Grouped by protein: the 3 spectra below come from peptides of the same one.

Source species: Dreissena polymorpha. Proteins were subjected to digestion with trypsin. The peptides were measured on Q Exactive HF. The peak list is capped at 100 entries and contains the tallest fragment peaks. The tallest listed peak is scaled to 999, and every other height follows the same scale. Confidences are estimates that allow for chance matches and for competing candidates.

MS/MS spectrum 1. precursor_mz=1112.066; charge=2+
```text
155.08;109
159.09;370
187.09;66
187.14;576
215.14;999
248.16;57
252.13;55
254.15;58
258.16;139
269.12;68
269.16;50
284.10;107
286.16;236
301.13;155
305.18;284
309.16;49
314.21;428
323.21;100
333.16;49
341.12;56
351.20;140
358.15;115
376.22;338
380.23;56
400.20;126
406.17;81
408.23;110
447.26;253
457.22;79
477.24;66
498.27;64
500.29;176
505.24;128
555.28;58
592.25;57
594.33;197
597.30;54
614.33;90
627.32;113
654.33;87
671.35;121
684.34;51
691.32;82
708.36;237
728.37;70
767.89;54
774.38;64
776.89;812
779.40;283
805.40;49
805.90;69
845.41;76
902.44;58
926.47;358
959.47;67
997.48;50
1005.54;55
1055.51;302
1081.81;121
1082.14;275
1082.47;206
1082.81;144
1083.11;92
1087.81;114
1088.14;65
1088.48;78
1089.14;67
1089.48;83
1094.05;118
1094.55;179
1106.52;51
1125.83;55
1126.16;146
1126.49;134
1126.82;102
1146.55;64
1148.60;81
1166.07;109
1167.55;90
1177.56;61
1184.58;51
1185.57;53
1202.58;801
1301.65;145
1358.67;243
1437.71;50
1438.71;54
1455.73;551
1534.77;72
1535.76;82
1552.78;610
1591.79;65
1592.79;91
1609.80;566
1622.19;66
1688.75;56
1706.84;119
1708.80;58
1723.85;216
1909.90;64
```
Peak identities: 248.16: y2, 305.18: y3, 376.22: y4, 447.26: y5, 594.33: y6, 708.36: y7, 779.40: y8, 926.47: y9, 1055.51: y10, 1202.58: y11, 1301.65: y12, 1358.67: y13, 1455.73: y14, 728.37: y14^2, 1552.78: y15, 776.89: y15^2, 1609.80: y16, 805.40: y16^2, 1723.85: y17, 215.14: b2, 314.21: b3, 500.29: b4, 614.33: b5, 671.35: b6, 1184.58: y11-H2O, 1437.71: y14-H2O, 1438.71: y14-NH3, 1534.77: y15-H2O, 1535.76: y15-NH3, 767.89: y15-H2O^2, 1591.79: y16-H2O, 597.30: b5-NH3, 654.33: b6-NH3, 187.14: a2, 155.08: internal GP, 252.13: internal GPP, 254.15: internal PGV, 258.16: internal VW-CO, 269.12: internal NGP, 286.16: internal VW, 301.13: internal WN, 309.16: internal GPPG, 333.16: internal FAN, 351.20: internal PPGV, 358.15: internal WNG, 400.20: internal VWN, 457.22: internal VWNG, 498.27: internal PPGVF, 159.09: imm. W, 805.90: y16^2+i, 1185.57: y11-H2O+i, 1592.79: y16-H2O+i
Proposed sequence: TIVWNGPPGVFEFANFAAGTK
ID confidence: 0.99

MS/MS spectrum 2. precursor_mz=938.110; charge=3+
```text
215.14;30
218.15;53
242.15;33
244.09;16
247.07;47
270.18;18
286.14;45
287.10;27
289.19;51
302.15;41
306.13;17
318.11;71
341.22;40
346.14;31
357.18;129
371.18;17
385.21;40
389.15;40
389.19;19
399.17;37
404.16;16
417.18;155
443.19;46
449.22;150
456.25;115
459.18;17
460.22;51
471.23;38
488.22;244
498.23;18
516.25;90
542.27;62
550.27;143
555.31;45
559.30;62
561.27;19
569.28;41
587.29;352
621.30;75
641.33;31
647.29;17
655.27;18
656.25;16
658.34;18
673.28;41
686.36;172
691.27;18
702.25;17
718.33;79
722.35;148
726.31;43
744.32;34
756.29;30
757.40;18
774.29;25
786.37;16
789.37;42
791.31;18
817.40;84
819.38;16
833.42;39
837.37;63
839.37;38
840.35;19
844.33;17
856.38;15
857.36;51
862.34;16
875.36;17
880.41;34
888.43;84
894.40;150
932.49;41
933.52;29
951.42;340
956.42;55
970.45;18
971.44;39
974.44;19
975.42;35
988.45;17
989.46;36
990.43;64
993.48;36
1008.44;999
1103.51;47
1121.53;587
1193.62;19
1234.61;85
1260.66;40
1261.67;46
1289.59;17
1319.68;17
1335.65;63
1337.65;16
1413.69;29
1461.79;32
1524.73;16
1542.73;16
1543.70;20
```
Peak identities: 218.15: y2, 289.19: y3, 449.22: y4, 550.27: y5, 621.30: y6, 722.35: y7, 837.37: y8, 894.40: y9, 951.42: y10, 1008.44: y11, 1121.53: y12, 561.27: y12^2, 1234.61: y13, 1335.65: y14, 302.15: b3, 417.18: b4, 488.22: b5, 587.29: b6, 686.36: b7, 817.40: b8, 888.43: b9, 989.46: b10, 1289.59: b13, 990.43: y11-H2O, 1103.51: y12-H2O, 399.17: b4-H2O, 569.28: b6-H2O, 460.22: a5, 215.14: internal TI, 244.09: internal EN, 247.07: internal MD, 270.18: internal AVV, 286.14: internal DAV, 287.10: internal GGGD, 318.11: internal MDA, 341.22: internal IIGG, 346.14: internal VMD, 385.21: internal DAVV, 404.16: internal ATC(+57.02)A
Proposed sequence: AVMDAVVMATENGSTTIIGGGDTATC(+57.02)AAK
ID confidence: 0.99

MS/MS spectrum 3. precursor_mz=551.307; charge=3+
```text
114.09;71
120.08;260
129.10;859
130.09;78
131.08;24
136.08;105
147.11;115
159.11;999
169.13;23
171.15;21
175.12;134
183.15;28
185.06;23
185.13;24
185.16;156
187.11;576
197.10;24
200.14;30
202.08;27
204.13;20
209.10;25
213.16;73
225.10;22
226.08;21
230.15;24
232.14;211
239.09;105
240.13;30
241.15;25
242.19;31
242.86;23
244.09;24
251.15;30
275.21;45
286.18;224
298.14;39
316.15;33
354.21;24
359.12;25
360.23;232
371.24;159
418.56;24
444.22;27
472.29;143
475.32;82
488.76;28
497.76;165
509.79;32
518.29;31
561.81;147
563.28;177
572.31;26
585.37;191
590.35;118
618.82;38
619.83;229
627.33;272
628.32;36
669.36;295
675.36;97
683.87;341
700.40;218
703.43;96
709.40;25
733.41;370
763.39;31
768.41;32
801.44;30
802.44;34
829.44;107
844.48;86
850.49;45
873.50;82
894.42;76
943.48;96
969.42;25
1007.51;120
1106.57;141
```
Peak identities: 147.11: y1, 360.23: y3, 572.31: y5, 518.29: y9^2, 561.81: y10^2, 627.33: y11^2, 683.87: y12^2, 733.41: y13^2, 187.11: b2, 286.18: b3, 129.10: y1-H2O, 130.09: y1-NH3, 768.41: y7-NH3, 509.79: y9-NH3^2, 618.82: y11-NH3^2, 159.11: a2
Proposed sequence: SVVLMSHLGRPDGRK
ID confidence: 0.99

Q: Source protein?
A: Phosphoglycerate kinase (DPMN_103136, A0A9D4H9A4).

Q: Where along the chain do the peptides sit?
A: SVVLMSHLGRPDGRK (56-70), TIVWNGPPGVFEFANFAAGTK (331-351), AVMDAVVMATENGSTTIIGGGDTATCAAK (352-380).

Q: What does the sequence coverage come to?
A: Sequence coverage: 65/415 residues, 16%.